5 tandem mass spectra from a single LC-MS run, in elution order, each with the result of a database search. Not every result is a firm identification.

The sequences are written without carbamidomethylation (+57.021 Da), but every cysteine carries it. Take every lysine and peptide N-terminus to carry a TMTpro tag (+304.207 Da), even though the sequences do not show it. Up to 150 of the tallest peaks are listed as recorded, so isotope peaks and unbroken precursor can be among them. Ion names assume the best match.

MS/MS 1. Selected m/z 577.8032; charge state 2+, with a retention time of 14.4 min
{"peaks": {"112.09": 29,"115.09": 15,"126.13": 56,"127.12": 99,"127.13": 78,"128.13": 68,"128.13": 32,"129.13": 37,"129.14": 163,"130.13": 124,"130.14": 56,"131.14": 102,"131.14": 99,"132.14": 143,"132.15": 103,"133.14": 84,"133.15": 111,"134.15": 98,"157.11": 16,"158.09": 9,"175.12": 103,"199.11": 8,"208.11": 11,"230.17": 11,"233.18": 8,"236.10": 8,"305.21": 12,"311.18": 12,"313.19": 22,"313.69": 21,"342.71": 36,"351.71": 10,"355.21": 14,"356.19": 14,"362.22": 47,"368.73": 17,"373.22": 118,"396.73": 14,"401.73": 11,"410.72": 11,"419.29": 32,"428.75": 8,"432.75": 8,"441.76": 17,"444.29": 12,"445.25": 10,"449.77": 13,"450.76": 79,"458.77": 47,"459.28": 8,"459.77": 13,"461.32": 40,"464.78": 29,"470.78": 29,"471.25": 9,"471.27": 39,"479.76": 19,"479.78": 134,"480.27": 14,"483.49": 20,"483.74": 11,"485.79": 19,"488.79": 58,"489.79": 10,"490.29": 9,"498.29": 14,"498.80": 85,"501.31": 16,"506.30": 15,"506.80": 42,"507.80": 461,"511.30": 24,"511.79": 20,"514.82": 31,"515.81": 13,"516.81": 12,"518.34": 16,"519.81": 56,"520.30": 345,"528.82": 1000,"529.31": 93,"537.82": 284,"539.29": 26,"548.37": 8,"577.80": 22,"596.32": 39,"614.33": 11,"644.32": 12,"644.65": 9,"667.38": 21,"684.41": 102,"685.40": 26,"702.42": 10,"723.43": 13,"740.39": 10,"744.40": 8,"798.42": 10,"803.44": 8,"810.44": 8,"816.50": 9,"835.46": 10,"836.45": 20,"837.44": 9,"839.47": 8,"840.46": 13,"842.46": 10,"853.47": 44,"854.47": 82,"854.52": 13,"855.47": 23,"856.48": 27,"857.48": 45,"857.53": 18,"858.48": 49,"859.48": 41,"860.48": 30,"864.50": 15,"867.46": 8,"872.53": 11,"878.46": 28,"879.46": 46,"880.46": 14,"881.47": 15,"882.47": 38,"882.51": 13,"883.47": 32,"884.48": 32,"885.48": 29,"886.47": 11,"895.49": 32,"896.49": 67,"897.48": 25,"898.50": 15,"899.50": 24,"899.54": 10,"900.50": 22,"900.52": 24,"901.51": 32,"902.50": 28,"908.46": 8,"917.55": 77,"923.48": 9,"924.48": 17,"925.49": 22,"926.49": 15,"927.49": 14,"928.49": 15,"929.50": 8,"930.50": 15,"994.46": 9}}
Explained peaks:
175.12: y1
373.22: y3
461.32: b1
518.34: b2
157.11: y1-H2O
158.09: y1-NH3
355.21: y3-H2O
356.19: y3-NH3
539.29: y5-H3PO4
596.32: y6-H3PO4
501.31: b2-NH3
684.41: b4-H3PO4
342.71: b4-H3PO4++
882.51: b6-H3PO4
441.76: b6-H3PO4++
528.82: parent-H3PO4++
577.80: parent++
112.09: imm R-NH3
305.21: intact tag
126.13: reporter ion
127.12: reporter ion
127.13: reporter ion
128.13: reporter ion
128.13: reporter ion
129.13: reporter ion
129.14: reporter ion
130.13: reporter ion
130.14: reporter ion
131.14: reporter ion
131.14: reporter ion
132.14: reporter ion
132.15: reporter ion
133.14: reporter ion
133.15: reporter ion
134.15: reporter ion
Peptide call: RGPS[+79.9663]PTR (confidence 90%)
Elemental formula: C39[13C]7H81N14[15N]2O16P; Bond coverage: 4 of 6; Source protein: Zinc finger protein 516 (ZNF516, Q92618)

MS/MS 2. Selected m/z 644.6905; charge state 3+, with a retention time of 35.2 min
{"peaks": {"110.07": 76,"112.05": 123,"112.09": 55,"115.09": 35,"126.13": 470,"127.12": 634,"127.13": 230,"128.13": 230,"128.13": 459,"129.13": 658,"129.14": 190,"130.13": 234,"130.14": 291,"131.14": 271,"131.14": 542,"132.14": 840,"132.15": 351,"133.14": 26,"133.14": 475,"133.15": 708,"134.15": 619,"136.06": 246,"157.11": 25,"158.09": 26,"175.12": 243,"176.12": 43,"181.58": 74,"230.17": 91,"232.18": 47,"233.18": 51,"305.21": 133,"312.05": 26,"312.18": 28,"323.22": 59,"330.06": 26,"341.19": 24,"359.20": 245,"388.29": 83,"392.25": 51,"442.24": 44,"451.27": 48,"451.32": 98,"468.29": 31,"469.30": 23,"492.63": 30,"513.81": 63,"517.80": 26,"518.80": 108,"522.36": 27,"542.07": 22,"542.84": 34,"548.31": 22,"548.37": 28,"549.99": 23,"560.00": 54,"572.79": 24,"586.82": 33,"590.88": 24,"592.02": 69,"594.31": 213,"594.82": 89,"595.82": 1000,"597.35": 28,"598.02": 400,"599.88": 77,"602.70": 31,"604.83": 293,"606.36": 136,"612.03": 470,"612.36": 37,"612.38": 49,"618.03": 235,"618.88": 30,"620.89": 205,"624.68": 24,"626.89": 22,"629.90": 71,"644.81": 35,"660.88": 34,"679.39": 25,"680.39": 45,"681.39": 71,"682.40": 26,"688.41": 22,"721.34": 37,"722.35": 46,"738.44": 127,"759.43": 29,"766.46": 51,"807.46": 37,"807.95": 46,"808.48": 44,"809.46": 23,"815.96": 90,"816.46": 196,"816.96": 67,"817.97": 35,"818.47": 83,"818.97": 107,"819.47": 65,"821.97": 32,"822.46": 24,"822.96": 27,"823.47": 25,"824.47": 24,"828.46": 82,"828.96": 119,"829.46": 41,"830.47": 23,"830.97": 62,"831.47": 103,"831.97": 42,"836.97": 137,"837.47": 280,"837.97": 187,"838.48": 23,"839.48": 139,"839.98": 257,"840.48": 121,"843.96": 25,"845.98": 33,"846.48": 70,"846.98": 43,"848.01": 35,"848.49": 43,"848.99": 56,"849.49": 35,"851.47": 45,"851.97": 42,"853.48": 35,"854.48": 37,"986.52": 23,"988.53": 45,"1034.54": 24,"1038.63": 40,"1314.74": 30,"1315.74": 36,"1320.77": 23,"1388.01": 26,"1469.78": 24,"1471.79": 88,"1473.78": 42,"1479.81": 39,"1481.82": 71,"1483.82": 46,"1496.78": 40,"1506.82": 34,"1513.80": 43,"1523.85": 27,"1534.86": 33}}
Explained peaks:
175.12: y1
359.20: y3
392.25: b1
594.31: b3
513.81: b4++
618.88: b6++
157.11: y1-H2O
158.09: y1-NH3
341.19: y3-H2O
442.24: y4-H3PO4
808.48: y7-H3PO4
620.89: y8-H3PO4++
688.41: b7-NH3++
738.44: b8-H3PO4++
612.03: parent-H3PO4+++
112.09: imm R-NH3
305.21: intact tag
126.13: reporter ion
127.12: reporter ion
127.13: reporter ion
128.13: reporter ion
128.13: reporter ion
129.13: reporter ion
129.14: reporter ion
130.13: reporter ion
130.14: reporter ion
131.14: reporter ion
131.14: reporter ion
132.14: reporter ion
132.15: reporter ion
133.14: reporter ion
133.14: reporter ion
133.15: reporter ion
134.15: reporter ion
176.12: y1 13C
Peptide call: SSDKPIRT[+79.9663]PSR (confidence 99%)
Elemental formula: C67[13C]14H141N20[15N]4O27P; Bond coverage: 6 of 10; Source protein: Endophilin-A2 (SH3GL1, Q99961)

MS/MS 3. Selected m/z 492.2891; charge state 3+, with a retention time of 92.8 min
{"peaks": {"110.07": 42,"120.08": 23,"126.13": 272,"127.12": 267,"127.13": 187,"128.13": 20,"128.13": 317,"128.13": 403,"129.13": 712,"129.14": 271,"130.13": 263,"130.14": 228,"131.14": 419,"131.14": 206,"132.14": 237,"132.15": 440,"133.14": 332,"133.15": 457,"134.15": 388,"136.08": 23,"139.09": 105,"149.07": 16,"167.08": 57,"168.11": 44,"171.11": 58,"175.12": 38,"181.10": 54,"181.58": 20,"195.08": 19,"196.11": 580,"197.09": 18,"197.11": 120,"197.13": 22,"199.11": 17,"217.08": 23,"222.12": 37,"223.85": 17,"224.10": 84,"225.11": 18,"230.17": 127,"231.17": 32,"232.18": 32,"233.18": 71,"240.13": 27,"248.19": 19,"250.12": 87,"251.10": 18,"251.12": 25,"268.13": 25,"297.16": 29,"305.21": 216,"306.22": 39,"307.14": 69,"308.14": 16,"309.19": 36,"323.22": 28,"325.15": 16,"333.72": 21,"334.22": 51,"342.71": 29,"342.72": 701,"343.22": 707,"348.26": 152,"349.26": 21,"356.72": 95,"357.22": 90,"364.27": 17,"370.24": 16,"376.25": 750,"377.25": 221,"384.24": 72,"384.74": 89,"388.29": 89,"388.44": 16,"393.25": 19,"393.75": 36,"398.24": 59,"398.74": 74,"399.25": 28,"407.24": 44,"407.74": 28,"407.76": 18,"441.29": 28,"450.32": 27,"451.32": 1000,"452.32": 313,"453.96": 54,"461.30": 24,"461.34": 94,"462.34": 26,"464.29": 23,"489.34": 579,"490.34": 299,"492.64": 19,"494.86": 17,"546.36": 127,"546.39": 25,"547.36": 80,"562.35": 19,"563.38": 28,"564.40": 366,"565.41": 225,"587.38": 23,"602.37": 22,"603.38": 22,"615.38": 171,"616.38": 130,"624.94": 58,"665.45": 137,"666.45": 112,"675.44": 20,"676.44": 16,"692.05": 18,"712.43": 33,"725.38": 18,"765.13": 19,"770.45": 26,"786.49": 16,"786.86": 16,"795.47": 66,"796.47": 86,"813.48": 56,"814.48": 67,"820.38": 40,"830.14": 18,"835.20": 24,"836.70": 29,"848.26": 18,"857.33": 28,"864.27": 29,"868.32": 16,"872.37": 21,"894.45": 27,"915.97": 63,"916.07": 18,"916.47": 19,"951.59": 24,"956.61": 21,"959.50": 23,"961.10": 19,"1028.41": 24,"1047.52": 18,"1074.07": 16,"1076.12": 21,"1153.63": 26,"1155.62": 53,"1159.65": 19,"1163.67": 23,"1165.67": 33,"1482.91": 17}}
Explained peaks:
451.32: y1
564.40: y2
665.45: y3
376.25: b1
489.34: b2
546.36: b3
546.39: y2-H2O
615.38: b4-H3PO4
712.43: b5-H3PO4
813.48: b6-H3PO4
348.26: a1
461.34: a2
305.21: intact tag
126.13: reporter ion
127.12: reporter ion
127.13: reporter ion
128.13: reporter ion
128.13: reporter ion
128.13: reporter ion
129.13: reporter ion
129.14: reporter ion
130.13: reporter ion
130.14: reporter ion
131.14: reporter ion
131.14: reporter ion
132.14: reporter ion
132.15: reporter ion
133.14: reporter ion
133.15: reporter ion
134.15: reporter ion
306.22: intact tag 13C
349.26: a1 13C
377.25: b1 13C
452.32: y1 13C
462.34: a2 13C
490.34: b2 13C
547.36: b3 13C
565.41: y2 13C
616.38: b4-H3PO4 13C
666.45: y3 13C
Peptide call: ALGS[+79.9663]PTLK (confidence 99%)
Elemental formula: C51[13C]14H114N11[15N]4O20P; Bond coverage: 6 of 7; Source protein: Protein FAM110B (FAM110B, Q8TC76)

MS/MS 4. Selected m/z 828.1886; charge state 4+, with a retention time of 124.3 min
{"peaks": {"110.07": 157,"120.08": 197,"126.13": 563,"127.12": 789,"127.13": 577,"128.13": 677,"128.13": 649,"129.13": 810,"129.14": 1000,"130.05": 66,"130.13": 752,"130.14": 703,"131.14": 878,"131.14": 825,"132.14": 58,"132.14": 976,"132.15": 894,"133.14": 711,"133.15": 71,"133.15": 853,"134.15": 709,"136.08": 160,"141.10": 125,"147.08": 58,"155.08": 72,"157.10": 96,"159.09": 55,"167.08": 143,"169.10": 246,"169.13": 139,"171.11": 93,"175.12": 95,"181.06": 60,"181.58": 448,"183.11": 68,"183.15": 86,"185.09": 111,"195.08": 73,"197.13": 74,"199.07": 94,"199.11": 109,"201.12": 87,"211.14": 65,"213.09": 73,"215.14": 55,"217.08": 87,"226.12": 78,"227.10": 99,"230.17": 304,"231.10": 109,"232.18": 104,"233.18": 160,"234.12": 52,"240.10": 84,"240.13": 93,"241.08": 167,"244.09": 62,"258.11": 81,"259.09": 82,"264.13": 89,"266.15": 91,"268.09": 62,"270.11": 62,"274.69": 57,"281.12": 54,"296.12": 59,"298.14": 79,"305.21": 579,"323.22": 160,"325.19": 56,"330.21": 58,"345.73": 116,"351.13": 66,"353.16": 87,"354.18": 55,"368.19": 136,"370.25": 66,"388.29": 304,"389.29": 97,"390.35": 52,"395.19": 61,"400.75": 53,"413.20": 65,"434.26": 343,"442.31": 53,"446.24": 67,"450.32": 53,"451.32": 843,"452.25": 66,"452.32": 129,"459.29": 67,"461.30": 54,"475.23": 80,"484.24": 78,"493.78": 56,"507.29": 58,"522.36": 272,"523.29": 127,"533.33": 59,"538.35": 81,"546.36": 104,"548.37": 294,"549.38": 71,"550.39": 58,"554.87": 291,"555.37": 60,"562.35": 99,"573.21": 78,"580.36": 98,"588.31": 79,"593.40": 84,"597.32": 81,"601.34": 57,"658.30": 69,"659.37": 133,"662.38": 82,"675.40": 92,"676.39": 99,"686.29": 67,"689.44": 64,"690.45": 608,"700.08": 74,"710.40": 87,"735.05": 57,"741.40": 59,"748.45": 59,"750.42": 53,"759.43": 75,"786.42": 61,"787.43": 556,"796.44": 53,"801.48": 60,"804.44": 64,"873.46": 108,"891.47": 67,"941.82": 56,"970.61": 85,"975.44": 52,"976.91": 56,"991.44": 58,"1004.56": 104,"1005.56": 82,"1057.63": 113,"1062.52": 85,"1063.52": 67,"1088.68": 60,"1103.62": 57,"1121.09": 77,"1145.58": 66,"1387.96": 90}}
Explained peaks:
451.32: y1
522.36: y2
593.40: y3
690.45: y4
345.73: y4++
1057.63: y8
434.26: b1
659.37: b3
787.43: b4
801.48: y5-NH3
759.43: a4
240.13: int PAA
298.14: int EAP
325.19: int PGGL
354.18: int PQQ
368.19: int PAAQ
413.20: int PVSE
484.24: int PVSEA
573.21: int PPS[+79.9663]PGG
305.21: intact tag
126.13: reporter ion
127.12: reporter ion
127.13: reporter ion
128.13: reporter ion
128.13: reporter ion
129.13: reporter ion
129.14: reporter ion
130.13: reporter ion
130.14: reporter ion
131.14: reporter ion
131.14: reporter ion
132.14: reporter ion
132.14: reporter ion
132.15: reporter ion
133.14: reporter ion
133.15: reporter ion
133.15: reporter ion
134.15: reporter ion
452.32: y1 13C
Peptide call: EPQQPPS[+79.9663]PGGLPVSEAPSLPAAQPAAK (confidence 80%) or EPQQPPSPGGLPVS[+79.9663]EAPSLPAAQPAAK (confidence 5%) or another sequence or form (confidence 15%)
Source protein: Formin-2 (FMN2, Q9NZ56)

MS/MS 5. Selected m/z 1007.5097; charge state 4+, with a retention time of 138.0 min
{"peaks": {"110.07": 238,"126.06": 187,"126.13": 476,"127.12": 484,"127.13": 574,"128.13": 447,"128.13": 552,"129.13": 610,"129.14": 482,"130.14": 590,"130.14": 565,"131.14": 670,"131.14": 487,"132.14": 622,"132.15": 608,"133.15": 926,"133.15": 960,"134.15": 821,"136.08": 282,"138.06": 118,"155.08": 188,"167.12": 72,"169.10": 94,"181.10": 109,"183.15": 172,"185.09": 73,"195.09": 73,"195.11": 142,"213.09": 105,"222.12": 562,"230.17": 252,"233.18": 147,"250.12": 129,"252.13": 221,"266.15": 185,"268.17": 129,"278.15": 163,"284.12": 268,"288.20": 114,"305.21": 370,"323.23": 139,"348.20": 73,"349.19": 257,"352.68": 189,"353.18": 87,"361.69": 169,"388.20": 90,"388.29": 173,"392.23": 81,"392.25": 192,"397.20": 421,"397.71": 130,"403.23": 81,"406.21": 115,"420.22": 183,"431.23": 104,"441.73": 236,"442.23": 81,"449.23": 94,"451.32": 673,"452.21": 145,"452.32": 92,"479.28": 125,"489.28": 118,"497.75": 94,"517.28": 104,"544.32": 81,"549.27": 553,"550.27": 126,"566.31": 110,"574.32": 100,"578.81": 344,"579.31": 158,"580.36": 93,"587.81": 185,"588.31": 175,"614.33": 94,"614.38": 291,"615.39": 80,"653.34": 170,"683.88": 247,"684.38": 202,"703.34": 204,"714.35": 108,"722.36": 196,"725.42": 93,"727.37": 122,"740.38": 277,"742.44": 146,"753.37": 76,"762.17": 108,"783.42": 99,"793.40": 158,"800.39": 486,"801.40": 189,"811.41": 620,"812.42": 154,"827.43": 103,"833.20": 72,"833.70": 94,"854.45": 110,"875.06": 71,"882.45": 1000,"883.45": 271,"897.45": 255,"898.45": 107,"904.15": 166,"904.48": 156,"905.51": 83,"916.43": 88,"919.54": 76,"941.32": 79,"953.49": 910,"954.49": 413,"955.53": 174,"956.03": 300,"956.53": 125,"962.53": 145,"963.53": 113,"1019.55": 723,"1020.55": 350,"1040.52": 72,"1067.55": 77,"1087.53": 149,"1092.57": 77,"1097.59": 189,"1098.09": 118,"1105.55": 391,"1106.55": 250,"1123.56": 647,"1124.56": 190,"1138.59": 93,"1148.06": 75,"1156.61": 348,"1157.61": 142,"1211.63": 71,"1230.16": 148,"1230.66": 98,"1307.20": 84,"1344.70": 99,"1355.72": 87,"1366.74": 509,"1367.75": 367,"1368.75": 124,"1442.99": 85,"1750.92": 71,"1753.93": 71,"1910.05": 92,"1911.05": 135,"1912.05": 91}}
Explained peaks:
451.32: y1
614.38: y2
742.44: y3
905.51: y4
962.53: y5
1019.55: y6
1156.61: y7
578.81: y7++
1366.74: y9
683.88: y9++
1910.05: y14
955.53: y14++
392.25: b1
479.28: b2
566.31: b3
653.34: b4
740.38: b5
811.41: b6
882.45: b7
953.49: b8
1040.52: b9
725.42: y3-NH3
722.36: b5-H2O
793.40: b6-H2O
1123.56: b10-H3PO4
783.42: a6
854.45: a7
155.08: int PG
167.12: int PP-CO
169.10: int PA
185.09: int DP-CO
195.09: int HG
195.11: int PP
213.09: int DP
252.13: int PPG
266.15: int PPA
268.17: int PLG
284.12: int PAD
348.20: int PLH
349.19: int PPPG
420.22: int PGPPA
431.23: int PLGY
452.21: int PAPAD
517.28: int PPGPPA
544.32: int PLGYL
549.27: int PPAPAD
110.07: imm H
136.08: imm Y
305.21: intact tag
126.13: reporter ion
127.12: reporter ion
127.13: reporter ion
128.13: reporter ion
128.13: reporter ion
129.13: reporter ion
129.14: reporter ion
130.14: reporter ion
130.14: reporter ion
131.14: reporter ion
131.14: reporter ion
132.14: reporter ion
132.15: reporter ion
133.15: reporter ion
133.15: reporter ion
134.15: reporter ion
452.32: y1 13C
550.27: int PPAPAD 13C
579.31: y7++ 13C
615.39: y2 13C
684.38: y9++ 13C
812.42: b6 13C
883.45: b7 13C
954.49: b8 13C
956.03: y14++ 13C
956.53: y14++ 13C2
963.53: y5 13C
1020.55: y6 13C
1124.56: b10-H3PO4 13C
1157.61: y7 13C
1367.75: y9 13C
1368.75: y9 13C2
1911.05: y14 13C
1912.05: y14 13C2
Peptide call: SSSSSAAAST[+79.9663]PPPGPPAPADPLGYLPLHGGYQYK (confidence 70%) or SSSSSAAAS[+79.9663]TPPPGPPAPADPLGYLPLHGGYQYK (confidence 30%)
Source protein: Putative RNA-binding protein 15B (RBM15B, Q8NDT2)

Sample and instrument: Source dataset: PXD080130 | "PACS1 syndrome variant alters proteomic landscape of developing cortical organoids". Derived from Homo sapiens. Sample conditions: material: cortical organoids. Enzyme: trypsin. MS2 spectra: HCD, acquired on Orbitrap Fusion Lumos.